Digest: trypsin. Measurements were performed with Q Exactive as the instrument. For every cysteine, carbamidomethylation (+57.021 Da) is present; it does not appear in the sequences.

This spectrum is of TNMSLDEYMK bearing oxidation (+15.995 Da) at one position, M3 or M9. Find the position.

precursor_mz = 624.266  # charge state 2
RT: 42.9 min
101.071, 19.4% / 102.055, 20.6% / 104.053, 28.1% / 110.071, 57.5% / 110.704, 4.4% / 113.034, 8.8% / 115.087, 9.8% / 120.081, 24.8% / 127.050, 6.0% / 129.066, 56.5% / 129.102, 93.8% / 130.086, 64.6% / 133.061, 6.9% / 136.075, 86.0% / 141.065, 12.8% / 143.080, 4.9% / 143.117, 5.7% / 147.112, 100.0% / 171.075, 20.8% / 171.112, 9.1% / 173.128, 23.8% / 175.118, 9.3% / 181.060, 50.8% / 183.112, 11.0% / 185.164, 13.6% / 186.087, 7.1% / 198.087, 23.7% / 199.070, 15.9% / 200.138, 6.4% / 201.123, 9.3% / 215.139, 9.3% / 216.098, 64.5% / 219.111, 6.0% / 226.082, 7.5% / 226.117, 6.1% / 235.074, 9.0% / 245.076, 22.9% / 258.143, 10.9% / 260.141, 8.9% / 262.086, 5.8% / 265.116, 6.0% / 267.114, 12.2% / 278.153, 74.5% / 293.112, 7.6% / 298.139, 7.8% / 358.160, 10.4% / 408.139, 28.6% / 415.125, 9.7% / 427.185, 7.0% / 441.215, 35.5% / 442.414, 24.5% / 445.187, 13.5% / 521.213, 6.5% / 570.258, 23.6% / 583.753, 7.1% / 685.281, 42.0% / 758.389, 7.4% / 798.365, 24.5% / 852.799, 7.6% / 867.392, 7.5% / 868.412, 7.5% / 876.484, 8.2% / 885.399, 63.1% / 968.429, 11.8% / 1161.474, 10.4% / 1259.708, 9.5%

Ion(s) y2 at 278.153, y5 at 685.281 and y7 at 885.399: match for M3, no match for M9. The modification resides on M3; written in full, TNM[+15.9949]SLDEYMK.

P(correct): 99%
Peak annotations: 102.055 -> immonium E | 104.053 -> immonium M | 129.102 -> y1-H2O | 130.086 -> y1-NH3 | 136.075 -> immonium Y | 147.112 -> y1 | 173.128 -> internal-SL-CO | 183.112 -> internal-SL-H2O | 198.087 -> b2-H2O | 199.070 -> b2-NH3 | 201.123 -> internal-SL | 216.098 -> b2 | 235.074 -> internal-M[+15.9949]S | 245.076 -> internal-DE | 260.141 -> y2-H2O | 262.086 -> internal-NM[+15.9949] | 265.116 -> internal-EY-CO | 278.153 -> y2 | 293.112 -> internal-EY | 358.160 -> internal-LDE | 408.139 -> internal-DEY | 441.215 -> y3 | 570.258 -> y4 | 685.281 -> y5 | 798.365 -> y6 | 867.392 -> y7-H2O | 885.399 -> y7